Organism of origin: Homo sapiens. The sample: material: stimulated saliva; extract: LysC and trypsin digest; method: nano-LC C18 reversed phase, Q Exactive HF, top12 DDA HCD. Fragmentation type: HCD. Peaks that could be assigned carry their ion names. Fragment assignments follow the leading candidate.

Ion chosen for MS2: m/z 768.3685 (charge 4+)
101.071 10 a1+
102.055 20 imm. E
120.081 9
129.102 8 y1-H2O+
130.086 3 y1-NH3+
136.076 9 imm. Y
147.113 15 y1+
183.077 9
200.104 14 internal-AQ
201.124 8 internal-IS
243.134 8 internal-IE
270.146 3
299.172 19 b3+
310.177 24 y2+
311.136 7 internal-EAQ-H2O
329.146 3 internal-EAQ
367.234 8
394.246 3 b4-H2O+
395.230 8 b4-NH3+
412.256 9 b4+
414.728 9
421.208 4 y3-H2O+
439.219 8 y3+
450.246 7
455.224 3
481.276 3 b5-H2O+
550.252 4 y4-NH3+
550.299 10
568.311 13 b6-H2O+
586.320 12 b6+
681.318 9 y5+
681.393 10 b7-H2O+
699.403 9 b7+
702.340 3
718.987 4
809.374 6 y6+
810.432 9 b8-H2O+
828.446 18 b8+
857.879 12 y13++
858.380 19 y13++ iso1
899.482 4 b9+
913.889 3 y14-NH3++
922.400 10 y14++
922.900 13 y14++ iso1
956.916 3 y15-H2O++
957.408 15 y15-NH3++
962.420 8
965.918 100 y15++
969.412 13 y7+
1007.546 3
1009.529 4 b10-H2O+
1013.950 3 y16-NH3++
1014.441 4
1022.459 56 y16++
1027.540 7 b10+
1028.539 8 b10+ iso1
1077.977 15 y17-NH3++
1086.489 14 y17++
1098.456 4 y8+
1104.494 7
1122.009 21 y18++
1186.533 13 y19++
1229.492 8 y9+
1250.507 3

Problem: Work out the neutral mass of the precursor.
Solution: 3069.445 Da, the result of (m/z minus 1.00728) times 4.

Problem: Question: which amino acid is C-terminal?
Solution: Lysine (K)

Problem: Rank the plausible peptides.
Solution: QGLISSIEAQLSELRSEMEC(+57.02)QNQEYK, near certain

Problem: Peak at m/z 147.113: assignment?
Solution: m/z 147.113 represents y1+, namely the last residue (K), charge 1+.

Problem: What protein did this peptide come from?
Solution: Keratin, type I cytoskeletal 13 (KRT13, P13646), residues 364 to 389.

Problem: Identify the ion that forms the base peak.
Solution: The peak at m/z 965.918 belongs to y15++, i.e. the last 15 residues (SELRSEMECQNQEYK), charge 2+.

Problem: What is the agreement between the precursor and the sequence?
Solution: m/z (calc) = 768.3669; error = +2.1 ppm.